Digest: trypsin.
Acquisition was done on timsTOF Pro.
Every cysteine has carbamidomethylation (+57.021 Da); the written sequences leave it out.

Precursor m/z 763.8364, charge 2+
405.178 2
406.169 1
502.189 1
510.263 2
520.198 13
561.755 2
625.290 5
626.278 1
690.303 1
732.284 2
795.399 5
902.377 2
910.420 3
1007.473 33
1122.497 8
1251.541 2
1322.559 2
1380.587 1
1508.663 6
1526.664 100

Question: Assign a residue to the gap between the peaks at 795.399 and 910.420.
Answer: For a gap of 115.021, the match is aspartate (D), with residue mass 115.027.

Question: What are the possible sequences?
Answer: FGAEDPDGIDTAYR
Match confidence: firm

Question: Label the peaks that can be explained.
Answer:
405.178: b4
502.189: b5-H2O
510.263: y4
520.198: b5
561.755: y10^2+
625.290: y5
626.278: y11^2+
690.303: y13^2+
732.284: b7
795.399: y7
902.377: b9
910.420: y8
1007.473: y9
1122.497: y10
1251.541: y11
1322.559: y12
1526.664: precursor

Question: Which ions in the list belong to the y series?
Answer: y4, y5, y7, y8, y9, y10, y11, y12 and y13.